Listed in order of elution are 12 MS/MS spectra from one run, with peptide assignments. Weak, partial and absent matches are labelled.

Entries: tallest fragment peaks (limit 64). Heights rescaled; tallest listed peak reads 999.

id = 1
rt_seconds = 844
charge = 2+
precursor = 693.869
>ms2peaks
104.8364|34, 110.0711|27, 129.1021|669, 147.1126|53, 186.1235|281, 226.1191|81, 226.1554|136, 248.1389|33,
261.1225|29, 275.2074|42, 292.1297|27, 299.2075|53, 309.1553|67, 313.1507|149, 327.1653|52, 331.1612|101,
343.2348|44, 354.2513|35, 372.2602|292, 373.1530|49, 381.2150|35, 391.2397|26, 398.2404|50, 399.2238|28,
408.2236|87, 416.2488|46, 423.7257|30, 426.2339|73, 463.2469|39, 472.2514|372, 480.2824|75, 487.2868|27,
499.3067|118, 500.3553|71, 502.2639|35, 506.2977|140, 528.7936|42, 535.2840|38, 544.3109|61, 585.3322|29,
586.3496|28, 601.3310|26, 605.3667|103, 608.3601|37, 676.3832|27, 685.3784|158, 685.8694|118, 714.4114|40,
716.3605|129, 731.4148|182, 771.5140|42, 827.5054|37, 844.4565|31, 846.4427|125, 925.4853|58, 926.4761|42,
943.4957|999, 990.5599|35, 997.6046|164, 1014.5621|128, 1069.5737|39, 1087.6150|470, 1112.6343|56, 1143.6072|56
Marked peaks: 226.1191 [b3-H2O], 313.1507 [b4-H2O], 331.1612 [b4], 426.2339 [b5-H2O], 463.2469 [y7-H2O^2], 472.2514 [y7^2], 528.7936 [y8^2], 925.4853 [y7-H2O], 926.4761 [y7-NH3], 943.4957 [y7], 1143.6072 [y9]
Rank 1: AATSLVKQYYSR
Estimated probability: 80%
Not ruled out: -
Neutral mass: 1385.723 Da
Further peaks fit a co-eluting peptide: IGKPYIQVDPKK (2+), giving 147.1126 [y1], 275.2074 [y2], 299.2075 [b3], 372.2602 [y3], 487.2868 [y4], 586.3496 [y5], 714.4114 [y6], 990.5599 [y8], 1014.5621 [b9], 1087.6150 [y9]

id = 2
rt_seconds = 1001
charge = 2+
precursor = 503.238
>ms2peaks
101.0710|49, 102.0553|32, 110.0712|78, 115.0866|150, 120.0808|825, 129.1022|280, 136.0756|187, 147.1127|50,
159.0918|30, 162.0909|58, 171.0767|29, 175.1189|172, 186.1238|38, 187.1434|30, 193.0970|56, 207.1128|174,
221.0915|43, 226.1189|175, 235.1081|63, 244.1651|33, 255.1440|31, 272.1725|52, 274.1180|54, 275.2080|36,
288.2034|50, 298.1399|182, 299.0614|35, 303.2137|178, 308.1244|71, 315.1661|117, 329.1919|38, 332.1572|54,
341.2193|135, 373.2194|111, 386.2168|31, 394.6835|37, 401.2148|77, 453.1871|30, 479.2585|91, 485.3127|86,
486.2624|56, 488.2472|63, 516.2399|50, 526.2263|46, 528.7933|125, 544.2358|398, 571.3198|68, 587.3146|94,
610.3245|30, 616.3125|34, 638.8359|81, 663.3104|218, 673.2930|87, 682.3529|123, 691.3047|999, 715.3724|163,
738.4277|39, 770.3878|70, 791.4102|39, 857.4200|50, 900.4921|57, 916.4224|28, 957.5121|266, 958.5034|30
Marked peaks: 101.0710 [imm. Q], 102.0553 [a1], 120.0808 [imm. F], 298.1399 [y3-NH3], 315.1661 [y3], 394.6835 [b6^2], 516.2399 [a4], 526.2263 [b4-H2O], 544.2358 [b4], 663.3104 [a5], 673.2930 [b5-H2O], 691.3047 [b5], 916.4224 [b7]
Rank 1: EREEFPQA
Estimated probability: 98%
Not ruled out: -
Bonds covered: 4 of 7
Neutral mass: 1004.461 Da

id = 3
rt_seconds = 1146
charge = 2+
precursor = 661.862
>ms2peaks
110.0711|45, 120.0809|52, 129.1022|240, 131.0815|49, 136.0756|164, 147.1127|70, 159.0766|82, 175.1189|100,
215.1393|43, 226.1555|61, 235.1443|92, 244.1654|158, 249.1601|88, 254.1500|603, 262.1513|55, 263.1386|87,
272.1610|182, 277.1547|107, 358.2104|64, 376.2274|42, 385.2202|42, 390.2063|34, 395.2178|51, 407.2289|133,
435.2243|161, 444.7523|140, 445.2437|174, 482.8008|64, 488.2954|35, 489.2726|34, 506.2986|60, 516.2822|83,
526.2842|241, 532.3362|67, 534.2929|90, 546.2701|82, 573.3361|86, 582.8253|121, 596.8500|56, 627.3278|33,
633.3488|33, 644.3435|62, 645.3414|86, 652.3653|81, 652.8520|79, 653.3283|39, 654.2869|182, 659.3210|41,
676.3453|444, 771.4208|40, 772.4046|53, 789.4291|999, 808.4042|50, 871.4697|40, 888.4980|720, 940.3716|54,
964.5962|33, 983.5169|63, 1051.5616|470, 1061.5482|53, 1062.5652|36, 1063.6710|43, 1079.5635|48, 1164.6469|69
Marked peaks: 129.1022 [y1-H2O], 131.0815 [a2], 136.0756 [imm. Y], 147.1127 [y1], 159.0766 [b2], 215.1393 [int. TL], 226.1555 [y2-H2O], 235.1443 [int. YV-CO], 244.1654 [y2], 249.1601 [int. LY-CO], 254.1500 [b3-H2O], 263.1386 [int. YV], 272.1610 [b3], 277.1547 [int. LY], 358.2104 [y3], 395.2178 [y7^2], 407.2289 [a4], 435.2243 [b4], 444.7523 [y8^2], 445.2437 [y4], 506.2986 [a5], 516.2822 [b5-H2O], 526.2842 [y9^2], 534.2929 [b5], 573.3361 [y5], 582.8253 [y10^2], 633.3488 [y11^2], 652.8520 [p-H2O^2], 659.3210 [y6-NH3], 676.3453 [y6], 771.4208 [y7-H2O], 772.4046 [y7-NH3], 789.4291 [y7], 871.4697 [y8-NH3], 888.4980 [y8], 1051.5616 [y9], 1061.5482 [b10-H2O], 1079.5635 [b10], 1164.6469 [y10]
Rank 1: GTLYVICKSNPK
Estimated probability: 99%
Not ruled out: -
Bonds covered: 11 of 11
Neutral mass: 1321.709 Da

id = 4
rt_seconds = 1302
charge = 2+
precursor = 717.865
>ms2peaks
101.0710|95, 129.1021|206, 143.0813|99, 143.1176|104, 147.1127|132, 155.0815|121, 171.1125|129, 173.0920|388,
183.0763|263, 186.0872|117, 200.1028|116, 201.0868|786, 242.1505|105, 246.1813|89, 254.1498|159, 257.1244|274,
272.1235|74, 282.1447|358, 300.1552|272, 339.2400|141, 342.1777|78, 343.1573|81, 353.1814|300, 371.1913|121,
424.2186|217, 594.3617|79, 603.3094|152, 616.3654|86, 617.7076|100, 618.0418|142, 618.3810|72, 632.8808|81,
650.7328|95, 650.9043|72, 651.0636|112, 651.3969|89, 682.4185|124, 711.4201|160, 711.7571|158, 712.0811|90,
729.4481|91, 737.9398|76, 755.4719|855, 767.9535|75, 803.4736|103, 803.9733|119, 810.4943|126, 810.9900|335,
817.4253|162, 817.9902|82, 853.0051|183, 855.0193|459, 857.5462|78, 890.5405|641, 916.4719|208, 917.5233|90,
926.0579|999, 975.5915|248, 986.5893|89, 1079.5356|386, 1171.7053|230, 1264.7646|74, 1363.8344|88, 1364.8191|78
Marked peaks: 186.0872 [b2], 257.1244 [b3], 603.3094 [y5], 916.4719 [y8], 1079.5356 [y9]
Rank 1: ANAVYVVDTPETR
Estimated probability: 90%
Not ruled out: -
Bonds covered: 5 of 12
Neutral mass: 1433.715 Da
Further peaks fit a co-eluting peptide: EAVAAAQPLKGKEKLEQLVK (3+), giving 147.1127 [y1], 201.0868 [b2], 246.1813 [y2], 300.1552 [b3], 371.1913 [b4], 616.3654 [y5], 729.4481 [y6], 857.5462 [y7], 986.5893 [y8], 1171.7053 [y10]

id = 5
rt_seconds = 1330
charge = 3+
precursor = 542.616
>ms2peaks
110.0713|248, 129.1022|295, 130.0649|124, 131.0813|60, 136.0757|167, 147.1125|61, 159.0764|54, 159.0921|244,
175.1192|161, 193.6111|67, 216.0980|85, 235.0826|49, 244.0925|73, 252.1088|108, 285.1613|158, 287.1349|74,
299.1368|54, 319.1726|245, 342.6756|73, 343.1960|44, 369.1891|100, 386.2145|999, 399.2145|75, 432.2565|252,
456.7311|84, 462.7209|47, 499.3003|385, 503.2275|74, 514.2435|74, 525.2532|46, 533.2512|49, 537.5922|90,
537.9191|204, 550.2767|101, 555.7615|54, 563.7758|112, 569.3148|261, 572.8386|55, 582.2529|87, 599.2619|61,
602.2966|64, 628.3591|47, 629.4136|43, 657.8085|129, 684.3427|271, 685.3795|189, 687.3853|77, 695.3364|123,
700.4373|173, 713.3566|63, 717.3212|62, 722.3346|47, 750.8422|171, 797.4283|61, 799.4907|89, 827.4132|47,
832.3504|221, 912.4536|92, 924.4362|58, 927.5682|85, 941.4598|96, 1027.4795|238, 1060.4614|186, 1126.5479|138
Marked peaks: 110.0713 [imm. H], 136.0757 [imm. Y], 159.0921 [imm. W], 175.1192 [y1], 193.6111 [y3^2], 235.0826 [b2-NH3], 252.1088 [b2], 343.1960 [y5^2], 369.1891 [y3-NH3], 386.2145 [y3], 462.7209 [b8-NH3^2], 499.3003 [y4], 555.7615 [b9-NH3^2], 685.3795 [y5], 827.4132 [b7], 924.4362 [b8-NH3], 941.4598 [b8]
Rank 1: NHKGLYNNWIPNR
Estimated probability: 99%
Not ruled out: -
Bonds covered: 6 of 12
Neutral mass: 1624.826 Da
Further peaks fit a co-eluting peptide: SAGAVAINAIAK (2+), giving 147.1125 [y1], 159.0764 [b2], 216.0980 [b3], 287.1349 [b4], 700.4373 [y7], 927.5682 [y10]

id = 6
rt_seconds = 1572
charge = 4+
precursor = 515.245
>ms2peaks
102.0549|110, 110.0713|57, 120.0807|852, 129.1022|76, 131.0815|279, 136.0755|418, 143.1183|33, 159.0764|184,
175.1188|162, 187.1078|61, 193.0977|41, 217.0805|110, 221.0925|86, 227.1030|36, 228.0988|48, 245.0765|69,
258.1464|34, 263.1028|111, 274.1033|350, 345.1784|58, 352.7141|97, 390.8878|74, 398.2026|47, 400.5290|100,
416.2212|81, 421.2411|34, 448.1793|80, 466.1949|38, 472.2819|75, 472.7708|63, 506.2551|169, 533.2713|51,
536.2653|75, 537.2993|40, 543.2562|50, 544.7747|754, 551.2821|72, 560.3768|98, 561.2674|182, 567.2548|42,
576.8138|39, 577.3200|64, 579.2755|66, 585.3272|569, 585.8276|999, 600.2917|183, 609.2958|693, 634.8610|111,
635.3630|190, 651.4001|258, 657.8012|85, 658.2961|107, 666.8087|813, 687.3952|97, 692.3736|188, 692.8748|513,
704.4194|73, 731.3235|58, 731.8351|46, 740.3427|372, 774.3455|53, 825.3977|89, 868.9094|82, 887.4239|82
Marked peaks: 102.0549 [imm. E], 110.0713 [imm. H], 120.0807 [imm. F], 131.0815 [int. GT-CO], 136.0755 [imm. Y], 159.0764 [int. GT], 175.1188 [y1], 193.0977 [a2], 217.0805 [int. DE-CO], 221.0925 [b2], 245.0765 [int. DE], 258.1464 [int. SGL], 263.1028 [int. FD], 274.1033 [int. EGS], 352.7141 [y5^2], 421.2411 [y6^2], 448.1793 [b5-H2O], 466.1949 [b5], 536.2653 [y9-NH3^2], 544.7747 [y9^2], 551.2821 [a6], 561.2674 [b6-H2O], 579.2755 [b6], 600.2917 [y10-H2O^2], 609.2958 [y10^2], 657.8012 [y11-H2O^2], 658.2961 [y11-NH3^2], 666.8087 [y11^2], 687.3952 [y5-NH3], 704.4194 [y5], 731.8351 [y12-NH3^2], 740.3427 [y12^2], 825.3977 [y14^2], 868.9094 [y15^2]
Rank 1: YGTSGLFDEGSCHPYLRR
Estimated probability: 99%
Not ruled out: -
Bonds covered: 11 of 17
Neutral mass: 2056.951 Da

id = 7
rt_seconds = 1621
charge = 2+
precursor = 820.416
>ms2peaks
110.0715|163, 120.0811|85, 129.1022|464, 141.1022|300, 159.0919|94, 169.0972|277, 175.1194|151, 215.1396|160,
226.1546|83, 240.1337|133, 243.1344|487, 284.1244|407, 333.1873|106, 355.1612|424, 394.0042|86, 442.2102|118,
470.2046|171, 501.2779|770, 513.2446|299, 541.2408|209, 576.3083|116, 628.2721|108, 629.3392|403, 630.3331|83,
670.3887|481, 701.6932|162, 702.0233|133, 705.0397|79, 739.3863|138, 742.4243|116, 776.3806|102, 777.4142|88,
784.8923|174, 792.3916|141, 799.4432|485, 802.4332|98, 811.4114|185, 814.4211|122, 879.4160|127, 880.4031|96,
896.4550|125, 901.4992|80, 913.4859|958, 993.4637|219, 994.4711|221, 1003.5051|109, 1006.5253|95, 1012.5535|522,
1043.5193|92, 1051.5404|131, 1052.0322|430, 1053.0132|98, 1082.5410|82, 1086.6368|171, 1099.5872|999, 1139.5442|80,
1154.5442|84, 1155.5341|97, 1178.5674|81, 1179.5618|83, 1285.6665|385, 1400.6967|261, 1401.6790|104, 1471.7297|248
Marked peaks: 141.1022 [a2], 159.0919 [imm. W], 169.0972 [b2], 175.1194 [y1], 240.1337 [b3], 284.1244 [int. PAD], 333.1873 [y3], 355.1612 [b4], 470.2046 [int. PADW], 501.2779 [y5], 513.2446 [a5], 541.2408 [b5], 628.2721 [b6], 629.3392 [y6], 742.4243 [y7], 776.3806 [y15-NH3^2], 784.8923 [y15^2], 799.4432 [y8], 811.4114 [p-H2O^2], 880.4031 [b9-H2O], 896.4550 [y9-NH3], 913.4859 [y9], 994.4711 [b10-NH3], 1012.5535 [y10], 1099.5872 [y11], 1139.5442 [b11], 1285.6665 [y12], 1400.6967 [y13], 1471.7297 [y14]
Rank 1: APADWSVNGIQPAGTR
Estimated probability: 99%
Not ruled out: -
Bonds covered: 13 of 15
Neutral mass: 1638.817 Da

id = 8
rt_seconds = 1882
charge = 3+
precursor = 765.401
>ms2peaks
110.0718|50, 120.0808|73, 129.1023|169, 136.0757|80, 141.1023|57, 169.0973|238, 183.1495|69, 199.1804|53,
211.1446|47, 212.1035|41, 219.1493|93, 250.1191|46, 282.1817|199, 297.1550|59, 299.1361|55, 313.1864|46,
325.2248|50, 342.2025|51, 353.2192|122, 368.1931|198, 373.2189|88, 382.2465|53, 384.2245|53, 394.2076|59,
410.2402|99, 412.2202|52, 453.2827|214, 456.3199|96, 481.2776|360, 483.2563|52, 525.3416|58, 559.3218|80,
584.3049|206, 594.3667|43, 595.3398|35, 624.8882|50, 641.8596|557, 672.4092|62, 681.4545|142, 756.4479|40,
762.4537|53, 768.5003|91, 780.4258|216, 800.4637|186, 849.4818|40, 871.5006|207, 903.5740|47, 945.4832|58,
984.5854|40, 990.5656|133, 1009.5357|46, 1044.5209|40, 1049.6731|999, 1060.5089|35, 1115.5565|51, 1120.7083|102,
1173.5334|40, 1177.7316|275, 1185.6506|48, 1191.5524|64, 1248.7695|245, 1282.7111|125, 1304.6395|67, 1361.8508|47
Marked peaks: 110.0718 [imm. H], 129.1023 [y1-H2O], 136.0757 [imm. Y], 584.3049 [y5], 780.4258 [y7], 990.5656 [y9], 1060.5089 [b11], 1173.5334 [b12-H2O], 1191.5524 [b12], 1304.6395 [b13]
Rank 1: YATGIGTHATSMIPLPVPENPK
Estimated probability: 60%
Not ruled out: -
Neutral mass: 2293.181 Da
Further peaks fit a co-eluting peptide: FVPGGSIAGAISVPTR (2+), giving 373.2189 [y3], 559.3218 [y5], 672.4092 [y6], 800.4637 [y8], 871.5006 [y9], 984.5854 [y10], 1282.7111 [y14]

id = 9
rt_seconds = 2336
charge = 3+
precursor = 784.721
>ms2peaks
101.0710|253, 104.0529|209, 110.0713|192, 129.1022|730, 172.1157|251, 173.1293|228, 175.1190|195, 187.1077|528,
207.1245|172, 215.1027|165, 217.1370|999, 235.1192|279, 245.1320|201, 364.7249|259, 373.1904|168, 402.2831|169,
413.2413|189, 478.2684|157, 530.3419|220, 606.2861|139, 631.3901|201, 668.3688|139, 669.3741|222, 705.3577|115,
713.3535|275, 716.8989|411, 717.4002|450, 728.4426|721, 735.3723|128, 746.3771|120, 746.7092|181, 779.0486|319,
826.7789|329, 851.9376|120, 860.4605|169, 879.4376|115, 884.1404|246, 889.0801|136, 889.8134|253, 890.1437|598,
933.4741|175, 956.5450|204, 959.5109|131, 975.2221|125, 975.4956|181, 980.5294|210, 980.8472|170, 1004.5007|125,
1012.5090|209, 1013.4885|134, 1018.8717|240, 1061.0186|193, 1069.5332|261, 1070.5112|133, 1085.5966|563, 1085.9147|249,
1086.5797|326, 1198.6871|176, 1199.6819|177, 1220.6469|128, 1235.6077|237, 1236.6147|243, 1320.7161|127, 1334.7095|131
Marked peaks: 101.0710 [imm. Q], 175.1190 [y1], 187.1077 [a2], 215.1027 [b2], 413.2413 [y6^2], 669.3741 [y10^2], 713.3535 [y17^3], 746.3771 [y18^3], 746.7092 [y18^3 13C], 779.0486 [p-NH3^3], 851.9376 [y13^2], 933.4741 [y14^2], 975.4956 [y15-NH3^2], 1012.5090 [y16^2], 1061.0186 [y17-NH3^2], 1069.5332 [y17^2], 1320.7161 [y10-NH3]
Rank 1: DVNGTYSYDQIRDLFRYAR
Estimated probability: 90%
Not ruled out: -
Bonds covered: 8 of 18
Neutral mass: 2351.141 Da

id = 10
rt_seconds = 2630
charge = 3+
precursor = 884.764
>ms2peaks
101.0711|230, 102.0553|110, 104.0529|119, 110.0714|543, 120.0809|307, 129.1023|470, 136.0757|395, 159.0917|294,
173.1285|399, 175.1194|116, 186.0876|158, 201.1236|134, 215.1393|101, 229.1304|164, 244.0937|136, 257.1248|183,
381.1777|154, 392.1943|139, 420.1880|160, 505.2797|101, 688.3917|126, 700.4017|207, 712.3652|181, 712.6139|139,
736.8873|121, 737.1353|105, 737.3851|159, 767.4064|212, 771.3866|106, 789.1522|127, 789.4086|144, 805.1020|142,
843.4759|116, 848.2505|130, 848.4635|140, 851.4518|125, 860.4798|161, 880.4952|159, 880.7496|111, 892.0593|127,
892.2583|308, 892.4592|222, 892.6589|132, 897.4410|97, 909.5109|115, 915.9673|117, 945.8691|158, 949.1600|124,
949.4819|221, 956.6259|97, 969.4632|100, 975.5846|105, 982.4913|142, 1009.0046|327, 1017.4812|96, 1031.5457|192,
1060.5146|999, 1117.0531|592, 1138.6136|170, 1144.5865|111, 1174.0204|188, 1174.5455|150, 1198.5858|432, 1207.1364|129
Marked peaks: 101.0711 [a2], 102.0553 [imm. E], 136.0757 [imm. Y], 175.1194 [y1], 186.0876 [b3], 229.1304 [a4], 257.1248 [b4], 392.1943 [a5], 420.1880 [b5], 688.3917 [y5], 851.4518 [y15^2], 915.9673 [y16^2], 1009.0046 [y18^2], 1060.5146 [y19^2], 1117.0531 [y20^2], 1198.5858 [y21^2]
Rank 1: GAGAYICGEETALLNSLEGDRPYPR
Estimated probability: 90%
Not ruled out: -
Bonds covered: 9 of 24
Neutral mass: 2651.270 Da

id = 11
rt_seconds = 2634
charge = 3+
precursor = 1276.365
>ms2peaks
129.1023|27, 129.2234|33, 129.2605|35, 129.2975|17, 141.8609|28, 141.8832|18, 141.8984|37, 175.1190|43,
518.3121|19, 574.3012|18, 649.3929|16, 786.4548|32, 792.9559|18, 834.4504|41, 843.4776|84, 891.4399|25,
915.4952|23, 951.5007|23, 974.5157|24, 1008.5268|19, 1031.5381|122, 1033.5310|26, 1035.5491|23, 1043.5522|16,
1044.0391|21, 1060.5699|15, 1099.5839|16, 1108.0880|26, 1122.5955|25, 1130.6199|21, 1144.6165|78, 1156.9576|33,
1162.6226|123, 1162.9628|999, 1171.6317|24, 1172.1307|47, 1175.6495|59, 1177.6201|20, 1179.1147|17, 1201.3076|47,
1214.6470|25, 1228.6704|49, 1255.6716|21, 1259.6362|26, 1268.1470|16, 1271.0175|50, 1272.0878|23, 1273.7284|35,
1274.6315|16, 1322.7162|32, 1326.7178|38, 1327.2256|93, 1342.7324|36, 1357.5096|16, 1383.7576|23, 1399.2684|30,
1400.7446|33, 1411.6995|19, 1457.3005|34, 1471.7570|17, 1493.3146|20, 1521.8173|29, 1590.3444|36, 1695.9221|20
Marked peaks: 175.1190 [y1], 518.3121 [y4], 574.3012 [int. PPLHE], 649.3929 [b6], 786.4548 [b7], 792.9559 [y14^2], 843.4776 [y7], 915.4952 [b8], 974.5157 [y8], 1031.5381 [y9], 1099.5839 [y19^2], 1144.6165 [y10], 1162.6226 [y30^3], 1175.6495 [b10], 1326.7178 [y23^2], 1327.2256 [y23^2 13C], 1400.7446 [b12], 1695.9221 [b30-H2O^2]
Rank 1: LLDPPLHEFLPQTKEQQLDLAQKIGMPVEVIMR
Estimated probability: 90%
Not ruled out: -
Bonds covered: 14 of 32
Neutral mass: 3826.073 Da

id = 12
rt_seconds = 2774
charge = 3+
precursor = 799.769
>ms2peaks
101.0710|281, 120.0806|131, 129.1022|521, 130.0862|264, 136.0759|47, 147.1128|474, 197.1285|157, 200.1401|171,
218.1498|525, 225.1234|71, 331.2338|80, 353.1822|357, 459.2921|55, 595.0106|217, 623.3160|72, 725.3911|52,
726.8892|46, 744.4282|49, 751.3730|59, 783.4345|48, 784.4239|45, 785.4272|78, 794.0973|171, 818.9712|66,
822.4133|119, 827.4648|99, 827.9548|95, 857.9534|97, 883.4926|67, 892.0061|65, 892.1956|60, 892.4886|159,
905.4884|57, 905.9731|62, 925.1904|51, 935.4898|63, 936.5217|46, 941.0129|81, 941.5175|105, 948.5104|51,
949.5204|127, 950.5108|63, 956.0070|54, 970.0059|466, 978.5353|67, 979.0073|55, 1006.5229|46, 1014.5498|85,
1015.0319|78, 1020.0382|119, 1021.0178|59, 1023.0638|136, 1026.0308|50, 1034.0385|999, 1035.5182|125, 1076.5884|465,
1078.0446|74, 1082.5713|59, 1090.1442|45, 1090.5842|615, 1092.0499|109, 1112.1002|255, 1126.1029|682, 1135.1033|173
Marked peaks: 101.0710 [imm. Q], 120.0806 [imm. F], 129.1022 [y1-H2O], 130.0862 [y1-NH3], 147.1128 [y1], 197.1285 [a2], 200.1401 [y2-H2O], 218.1498 [y2], 225.1234 [b2], 331.2338 [y3], 353.1822 [b3], 459.2921 [y4], 744.4282 [y7], 794.0973 [p-NH3^3], 818.9712 [y15-NH3^2], 883.4926 [y8-NH3], 892.0061 [y16^2], 905.4884 [b16^2], 941.0129 [y17-NH3^2], 941.5175 [y17-NH3^2 13C], 949.5204 [y17^2], 970.0059 [b17^2], 1014.5498 [y18-NH3^2], 1023.0638 [y18^2], 1034.0385 [b18^2], 1090.5842 [b19^2], 1126.1029 [b20^2], 1135.1033 [y20-NH3^2]
Rank 1: (pyro)-QIQFDETARQALLRGVEQIAK
Estimated probability: 99%
Not ruled out: -
Bonds covered: 10 of 20
Neutral mass: 2396.285 Da

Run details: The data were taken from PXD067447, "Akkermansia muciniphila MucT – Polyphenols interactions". The sample analysed here came from Akkermansia muciniphila ATCC BAA-835. Sample details: strain: MucT (ATCC BAA-835); material: cells; medium: basal medium; treatment: vehicle control; time: 21 h. The digest was prepared with trypsin. Instrument used: Orbitrap Exploris 480. Fragmentation used: HCD.